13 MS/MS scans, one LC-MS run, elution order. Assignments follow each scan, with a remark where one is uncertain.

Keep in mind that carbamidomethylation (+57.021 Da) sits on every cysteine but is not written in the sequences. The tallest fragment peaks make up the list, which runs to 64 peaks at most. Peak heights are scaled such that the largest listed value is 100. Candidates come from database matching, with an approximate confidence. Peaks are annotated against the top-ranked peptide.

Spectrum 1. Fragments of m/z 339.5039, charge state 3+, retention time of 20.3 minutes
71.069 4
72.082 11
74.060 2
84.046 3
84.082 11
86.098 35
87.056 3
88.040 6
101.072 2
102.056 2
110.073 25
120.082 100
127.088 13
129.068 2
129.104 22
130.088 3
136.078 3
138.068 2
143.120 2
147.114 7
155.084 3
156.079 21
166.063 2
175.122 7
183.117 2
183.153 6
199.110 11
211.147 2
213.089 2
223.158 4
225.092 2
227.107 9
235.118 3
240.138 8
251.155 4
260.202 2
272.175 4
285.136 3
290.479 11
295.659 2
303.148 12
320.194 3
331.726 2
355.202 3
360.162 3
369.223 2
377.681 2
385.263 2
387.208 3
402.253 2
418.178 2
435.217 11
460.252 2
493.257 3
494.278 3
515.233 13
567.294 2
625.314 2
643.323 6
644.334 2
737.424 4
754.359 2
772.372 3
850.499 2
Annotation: 84.046 imm. E-H2O | 84.082 imm. K-NH3 | 88.040 imm. D | 102.056 imm. E | 110.073 imm. H | 120.082 imm. F | 138.068 y_1-H2O | 156.079 y_1 | 199.110 internal PE-CO | 213.089 internal PD | 227.107 internal PE | 285.136 y_2-H2O | 290.479 y_7(3+) | 303.148 y_2 | 355.202 internal PEK | 360.162 internal PDF | 377.681 y_6-H2O(2+) | 418.178 y_3 | 435.217 y_7(2+) | 515.233 y_4 | 625.314 y_5-H2O | 643.323 y_5 | 754.359 y_6-H2O | 772.372 y_6
Best hit: FPEKPDFH
Probability: 0.99
Matched intensity: 58%; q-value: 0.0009

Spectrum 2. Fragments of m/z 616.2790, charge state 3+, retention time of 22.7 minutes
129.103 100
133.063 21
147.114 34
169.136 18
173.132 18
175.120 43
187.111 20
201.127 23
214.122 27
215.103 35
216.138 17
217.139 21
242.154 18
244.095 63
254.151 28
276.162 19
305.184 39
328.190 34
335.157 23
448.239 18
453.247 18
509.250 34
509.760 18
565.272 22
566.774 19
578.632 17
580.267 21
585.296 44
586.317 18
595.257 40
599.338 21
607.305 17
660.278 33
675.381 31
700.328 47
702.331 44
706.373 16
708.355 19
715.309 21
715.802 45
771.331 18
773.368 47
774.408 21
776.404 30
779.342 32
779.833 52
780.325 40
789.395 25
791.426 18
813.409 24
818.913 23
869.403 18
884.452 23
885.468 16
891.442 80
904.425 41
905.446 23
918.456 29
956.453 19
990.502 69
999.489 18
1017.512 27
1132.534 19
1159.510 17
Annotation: 175.120 y_1 | 254.151 b_3-H2O | 335.157 y_2 | 448.239 y_3 | 580.267 y_9(2+) | 585.296 y_4 | 660.278 y_10(2+) | 700.328 y_5 | 715.309 y_11-H2O(2+) | 715.802 y_11-NH3(2+) | 779.342 y_12-H2O(2+) | 779.833 y_12-NH3(2+) | 813.409 y_6 | 884.452 y_7 | 999.489 y_8 | 1159.510 y_9
Best hit: GTIQQCCDAIDHLCR
Probability: 0.90
Matched intensity: 26%; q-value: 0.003

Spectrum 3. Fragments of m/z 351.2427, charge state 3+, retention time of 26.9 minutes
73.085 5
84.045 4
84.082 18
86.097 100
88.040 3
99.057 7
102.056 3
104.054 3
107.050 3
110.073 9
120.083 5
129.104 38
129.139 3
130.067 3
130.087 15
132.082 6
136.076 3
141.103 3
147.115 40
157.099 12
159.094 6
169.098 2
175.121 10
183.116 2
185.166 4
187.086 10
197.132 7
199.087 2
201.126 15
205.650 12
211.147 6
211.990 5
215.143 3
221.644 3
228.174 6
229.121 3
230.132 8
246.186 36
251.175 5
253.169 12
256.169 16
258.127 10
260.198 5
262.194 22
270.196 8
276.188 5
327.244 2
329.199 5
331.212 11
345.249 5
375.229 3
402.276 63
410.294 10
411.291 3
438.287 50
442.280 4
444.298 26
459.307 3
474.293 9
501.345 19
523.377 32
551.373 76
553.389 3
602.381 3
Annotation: 84.082 imm. K-NH3 | 86.097 imm. L/I | 129.104 y_1-H2O | 130.087 y_1-NH3 | 141.103 internal PA-CO | 147.115 y_1 | 157.099 internal VG | 169.098 internal PA | 175.121 b_3-H2O(2+) | 228.174 y_2-H2O | 246.186 y_2 | 251.175 y_5(2+) | 253.169 b_2-NH3 | 256.169 internal VGV | 270.196 b_2 | 276.188 b_5(2+) | 327.244 y_3-H2O | 345.249 y_3 | 402.276 y_4 | 410.294 a_4 | 438.287 b_4 | 444.298 b_9-H2O(2+) | 501.345 y_5 | 523.377 a_5 | 551.373 b_5
Best hit: LRPALVGVVK
Probability: 0.99
Matched intensity: 73%; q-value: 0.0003

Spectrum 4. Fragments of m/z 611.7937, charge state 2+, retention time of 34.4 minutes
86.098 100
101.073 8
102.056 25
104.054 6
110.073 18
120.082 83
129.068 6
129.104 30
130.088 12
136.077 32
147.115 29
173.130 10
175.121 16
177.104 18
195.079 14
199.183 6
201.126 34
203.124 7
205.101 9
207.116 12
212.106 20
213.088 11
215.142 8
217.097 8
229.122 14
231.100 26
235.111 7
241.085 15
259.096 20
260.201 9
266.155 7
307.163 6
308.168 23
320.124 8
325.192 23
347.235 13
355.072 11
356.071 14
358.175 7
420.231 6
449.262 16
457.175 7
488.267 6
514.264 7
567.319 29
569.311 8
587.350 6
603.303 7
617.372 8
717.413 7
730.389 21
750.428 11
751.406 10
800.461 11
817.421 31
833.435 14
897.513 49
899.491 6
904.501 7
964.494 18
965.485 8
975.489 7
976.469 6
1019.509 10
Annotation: 86.098 imm. L/I | 102.056 a_1 | 120.082 imm. F | 129.104 y_1-H2O | 130.088 y_1-NH3 | 136.077 imm. Y | 147.115 y_1 | 173.130 internal SL-CO | 201.126 internal SL | 207.116 internal FS-CO | 231.100 a_2 | 235.111 internal FS | 241.085 b_2-H2O | 259.096 b_2 | 260.201 y_2 | 347.235 y_3 | 567.319 y_5 | 730.389 y_6 | 817.421 y_7 | 964.494 y_8
Best hit: EEFSYGYSLK
Probability: 0.99
Matched intensity: 53%; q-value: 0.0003

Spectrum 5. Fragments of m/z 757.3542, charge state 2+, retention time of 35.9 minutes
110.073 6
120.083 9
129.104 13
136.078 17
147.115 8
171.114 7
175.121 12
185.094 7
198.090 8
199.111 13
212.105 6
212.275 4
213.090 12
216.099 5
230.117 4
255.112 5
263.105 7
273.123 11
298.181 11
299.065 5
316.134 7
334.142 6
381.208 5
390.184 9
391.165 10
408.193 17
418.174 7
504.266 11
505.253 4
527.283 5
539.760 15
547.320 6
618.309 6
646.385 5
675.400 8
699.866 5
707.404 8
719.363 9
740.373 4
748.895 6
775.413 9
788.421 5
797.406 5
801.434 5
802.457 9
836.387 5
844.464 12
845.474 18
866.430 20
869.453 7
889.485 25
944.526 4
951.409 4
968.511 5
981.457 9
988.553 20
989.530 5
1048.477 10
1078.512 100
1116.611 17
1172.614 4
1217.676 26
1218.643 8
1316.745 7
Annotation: 120.083 imm. F | 136.078 imm. Y | 175.121 y_1 | 198.090 b_3-H2O | 216.099 b_3 | 255.112 b_4-H2O | 273.123 b_4 | 390.184 y_3-NH3 | 418.174 b_5-H2O | 504.266 y_4 | 539.760 y_9(2+) | 618.309 y_5 | 719.363 y_6 | 866.430 y_7 | 981.457 y_8 | 1078.512 y_9
Best hit: GSAGYPDFTNPTMR
Probability: 0.99
Matched intensity: 38%; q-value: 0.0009

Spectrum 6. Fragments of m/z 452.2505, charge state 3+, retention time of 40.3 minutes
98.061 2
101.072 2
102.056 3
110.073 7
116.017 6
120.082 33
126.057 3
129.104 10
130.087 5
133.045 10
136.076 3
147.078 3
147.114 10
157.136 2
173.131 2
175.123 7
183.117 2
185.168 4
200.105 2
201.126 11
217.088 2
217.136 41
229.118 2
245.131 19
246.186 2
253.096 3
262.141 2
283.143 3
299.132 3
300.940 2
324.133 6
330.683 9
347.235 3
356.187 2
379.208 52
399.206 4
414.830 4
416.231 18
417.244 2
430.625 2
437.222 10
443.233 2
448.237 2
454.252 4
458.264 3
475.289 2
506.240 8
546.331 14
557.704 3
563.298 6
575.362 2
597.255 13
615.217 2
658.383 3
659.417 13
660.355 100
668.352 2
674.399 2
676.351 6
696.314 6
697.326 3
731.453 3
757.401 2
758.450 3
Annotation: 101.072 imm. Q | 110.073 imm. H | 129.104 y_1-H2O | 130.087 y_1-NH3 | 133.045 imm. C(cam) | 147.114 y_1 | 246.186 y_2 | 253.096 b_2 | 299.132 b_5(2+) | 324.133 b_3 | 347.235 y_3 | 437.222 b_4 | 458.264 y_4-NH3 | 475.289 y_4 | 546.331 y_5 | 597.255 b_5 | 659.417 y_6 | 696.314 b_6
Best hit: HDALCVLAQTVK
Probability: 0.99
Matched intensity: 24%; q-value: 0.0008

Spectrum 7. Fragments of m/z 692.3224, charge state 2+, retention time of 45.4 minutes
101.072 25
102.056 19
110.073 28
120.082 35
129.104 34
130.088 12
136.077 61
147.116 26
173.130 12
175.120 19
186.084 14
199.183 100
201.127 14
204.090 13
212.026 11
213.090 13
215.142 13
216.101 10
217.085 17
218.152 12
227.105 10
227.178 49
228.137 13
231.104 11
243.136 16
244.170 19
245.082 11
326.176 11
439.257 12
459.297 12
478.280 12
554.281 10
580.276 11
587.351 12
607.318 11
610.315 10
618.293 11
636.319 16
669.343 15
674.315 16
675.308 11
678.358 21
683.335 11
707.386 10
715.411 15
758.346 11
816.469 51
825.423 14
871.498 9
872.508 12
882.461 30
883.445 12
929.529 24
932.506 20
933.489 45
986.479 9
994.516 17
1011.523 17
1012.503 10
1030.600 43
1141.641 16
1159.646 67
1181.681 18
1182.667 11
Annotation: 101.072 imm. Q | 102.056 imm. E | 120.082 imm. F | 175.120 y_1 | 217.085 a_2 | 245.082 b_2 | 478.280 y_4 | 607.318 y_5 | 678.358 y_6 | 825.423 y_7 | 882.461 y_8
Best hit: DEQEGFAEGFVR
Probability: 0.90
Matched intensity: 17%; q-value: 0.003

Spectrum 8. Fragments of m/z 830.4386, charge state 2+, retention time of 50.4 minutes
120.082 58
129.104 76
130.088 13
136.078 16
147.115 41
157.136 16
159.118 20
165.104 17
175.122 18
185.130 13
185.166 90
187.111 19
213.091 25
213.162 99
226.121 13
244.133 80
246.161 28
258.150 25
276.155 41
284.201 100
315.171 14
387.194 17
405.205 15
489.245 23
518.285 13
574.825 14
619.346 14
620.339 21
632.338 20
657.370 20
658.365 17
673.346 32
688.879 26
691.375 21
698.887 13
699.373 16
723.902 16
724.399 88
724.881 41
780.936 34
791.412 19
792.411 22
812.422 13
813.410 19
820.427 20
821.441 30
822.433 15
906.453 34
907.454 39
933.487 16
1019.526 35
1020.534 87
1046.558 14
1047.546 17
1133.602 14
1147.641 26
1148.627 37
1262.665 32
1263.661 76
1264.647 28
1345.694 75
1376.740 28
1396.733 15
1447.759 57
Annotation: 129.104 y_1-H2O | 130.088 y_1-NH3 | 147.115 y_1 | 159.118 a_2 | 187.111 b_2 | 226.121 b_3-H2O | 244.133 b_3 | 258.150 internal GSI | 315.171 b_4 | 387.194 internal EGSI | 620.339 y_6 | 673.346 y_13(2+) | 691.375 y_7 | 820.427 y_8 | 821.441 p-H2O(2+) | 822.433 b_9-H2O | 933.487 y_9 | 1020.534 y_10 | 1133.602 y_11 | 1345.694 y_13
Best hit: SVGAPDLSLEASEGSIK
Probability: 0.99
Matched intensity: 32%; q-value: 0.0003

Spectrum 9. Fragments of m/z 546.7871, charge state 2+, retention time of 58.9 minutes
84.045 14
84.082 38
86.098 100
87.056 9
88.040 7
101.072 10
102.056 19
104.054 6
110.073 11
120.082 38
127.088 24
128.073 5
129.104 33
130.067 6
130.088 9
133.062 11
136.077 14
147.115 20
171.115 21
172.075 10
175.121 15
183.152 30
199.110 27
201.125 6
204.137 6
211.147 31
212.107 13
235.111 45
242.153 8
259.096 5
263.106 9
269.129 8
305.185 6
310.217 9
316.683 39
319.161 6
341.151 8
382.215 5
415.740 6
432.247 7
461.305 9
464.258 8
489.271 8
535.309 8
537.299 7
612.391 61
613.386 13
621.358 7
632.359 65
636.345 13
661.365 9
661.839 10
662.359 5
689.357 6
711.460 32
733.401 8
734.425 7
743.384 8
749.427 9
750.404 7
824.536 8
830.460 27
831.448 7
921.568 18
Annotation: 88.040 a_1 | 120.082 imm. F | 175.121 y_1 | 235.111 a_2 | 263.106 b_2 | 316.683 y_6(2+) | 415.740 y_8(2+) | 489.271 y_9(2+) | 535.309 y_5 | 632.359 y_6 | 733.401 y_7 | 830.460 y_8
Best hit: DFPTPAAAFR
Probability: 0.99
Matched intensity: 26%; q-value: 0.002

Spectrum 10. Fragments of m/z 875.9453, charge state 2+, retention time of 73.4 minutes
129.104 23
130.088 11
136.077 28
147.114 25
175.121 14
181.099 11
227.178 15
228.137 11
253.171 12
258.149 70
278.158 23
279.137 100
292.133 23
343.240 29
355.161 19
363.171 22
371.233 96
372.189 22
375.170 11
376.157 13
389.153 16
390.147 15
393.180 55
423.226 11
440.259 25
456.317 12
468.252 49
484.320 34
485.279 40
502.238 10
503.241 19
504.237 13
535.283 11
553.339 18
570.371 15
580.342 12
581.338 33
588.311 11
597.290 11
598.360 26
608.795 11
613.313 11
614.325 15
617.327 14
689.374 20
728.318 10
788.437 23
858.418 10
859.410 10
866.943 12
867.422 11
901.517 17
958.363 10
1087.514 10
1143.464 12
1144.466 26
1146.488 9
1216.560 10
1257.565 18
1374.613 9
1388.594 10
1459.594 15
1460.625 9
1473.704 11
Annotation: 130.088 y_1-NH3 | 147.114 y_1 | 253.171 b_2-NH3 | 278.158 y_2 | 535.283 y_5 | 608.795 b_10(2+) | 613.313 b_5 | 867.422 p-NH3(2+) | 1087.514 b_9 | 1216.560 b_10 | 1374.613 b_12 | 1473.704 b_13
Best hit: IRPMDMETIEASVMK
Probability: 0.75
Runners-up: something else 0.25

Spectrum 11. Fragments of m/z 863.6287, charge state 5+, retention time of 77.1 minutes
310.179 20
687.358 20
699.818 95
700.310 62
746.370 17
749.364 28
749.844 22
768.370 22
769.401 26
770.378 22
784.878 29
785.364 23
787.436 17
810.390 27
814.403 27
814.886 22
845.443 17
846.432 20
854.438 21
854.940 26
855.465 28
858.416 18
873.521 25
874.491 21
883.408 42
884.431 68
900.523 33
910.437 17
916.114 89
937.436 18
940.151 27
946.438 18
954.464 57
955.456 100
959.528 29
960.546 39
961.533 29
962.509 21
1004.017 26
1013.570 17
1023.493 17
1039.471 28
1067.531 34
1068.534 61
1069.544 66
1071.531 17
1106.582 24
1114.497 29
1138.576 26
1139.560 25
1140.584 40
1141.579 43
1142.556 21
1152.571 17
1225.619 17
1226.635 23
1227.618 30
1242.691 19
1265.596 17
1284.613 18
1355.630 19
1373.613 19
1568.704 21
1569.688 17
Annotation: no ion series assigned
Best hit: unidentified

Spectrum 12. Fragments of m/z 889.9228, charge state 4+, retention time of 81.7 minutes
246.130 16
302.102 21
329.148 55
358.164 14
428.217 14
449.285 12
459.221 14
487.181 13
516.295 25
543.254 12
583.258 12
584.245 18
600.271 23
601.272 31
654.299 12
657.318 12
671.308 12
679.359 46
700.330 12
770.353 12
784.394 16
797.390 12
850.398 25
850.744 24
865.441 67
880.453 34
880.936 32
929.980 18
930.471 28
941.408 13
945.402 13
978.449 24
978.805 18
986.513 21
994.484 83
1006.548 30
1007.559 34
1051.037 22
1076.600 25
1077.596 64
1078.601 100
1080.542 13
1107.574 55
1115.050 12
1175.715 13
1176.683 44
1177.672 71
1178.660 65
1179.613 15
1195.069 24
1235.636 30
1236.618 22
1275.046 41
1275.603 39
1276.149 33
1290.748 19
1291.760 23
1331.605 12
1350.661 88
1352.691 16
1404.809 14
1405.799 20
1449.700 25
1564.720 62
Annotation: 358.164 b_3 | 657.318 y_5 | 797.390 y_19(3+) | 850.744 y_20(3+) | 880.453 y_14(2+) | 929.980 y_15(2+) | 945.402 y_7 | 986.513 y_16(2+) | 1051.037 y_17(2+) | 1275.603 y_20(2+)
Best hit: VEETFQCICCQ[Deamidated]ELVFRPITTVCQHNVCK
Probability: 0.80
Runners-up: VEETFQ[Deamidated]CICCQELVFRPITTVCQHNVCK 0.05; something else 0.15
These differ only in where the modification sits.

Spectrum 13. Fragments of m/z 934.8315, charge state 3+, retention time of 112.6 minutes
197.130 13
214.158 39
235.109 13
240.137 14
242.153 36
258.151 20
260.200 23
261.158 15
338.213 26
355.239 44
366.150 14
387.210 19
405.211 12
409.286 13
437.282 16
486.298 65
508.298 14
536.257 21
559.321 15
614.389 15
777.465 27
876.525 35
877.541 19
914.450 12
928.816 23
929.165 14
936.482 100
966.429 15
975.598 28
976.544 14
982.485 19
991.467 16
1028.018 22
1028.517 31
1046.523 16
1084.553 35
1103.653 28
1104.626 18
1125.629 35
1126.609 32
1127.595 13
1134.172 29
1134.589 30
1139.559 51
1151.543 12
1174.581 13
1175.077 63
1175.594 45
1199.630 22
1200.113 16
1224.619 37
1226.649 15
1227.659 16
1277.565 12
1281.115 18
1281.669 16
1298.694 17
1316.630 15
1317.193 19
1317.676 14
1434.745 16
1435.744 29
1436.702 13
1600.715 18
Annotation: 214.158 a_2 | 242.153 b_2 | 261.158 y_2 | 338.213 b_3-NH3 | 355.239 b_3 | 437.282 b_4-NH3 | 559.321 y_5 | 928.816 p-H2O(3+) | 936.482 b_8-H2O | 982.485 y_18(2+) | 1046.523 y_19(2+) | 1126.609 y_10 | 1139.559 y_20(2+) | 1175.077 y_21(2+) | 1224.619 y_22(2+) | 1227.659 y_11 | 1281.669 y_12-NH3 | 1298.694 y_12 | 1435.744 y_13
Best hit: QLLVAWQDQEGVHATPEN[Deamidated]LINALNK
Probability: 0.85
Runners-up: something else 0.15
Matched intensity: 40%; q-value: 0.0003

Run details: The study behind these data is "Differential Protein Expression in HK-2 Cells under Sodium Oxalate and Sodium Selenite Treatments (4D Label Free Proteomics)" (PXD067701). Sampled organism(s): Homo sapiens. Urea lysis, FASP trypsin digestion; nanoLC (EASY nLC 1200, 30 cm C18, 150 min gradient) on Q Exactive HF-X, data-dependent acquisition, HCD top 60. Experimental condition: strain: HK-2; material: cells; treatment: sodium oxalate. Protease: trypsin. Frag. method: HCD.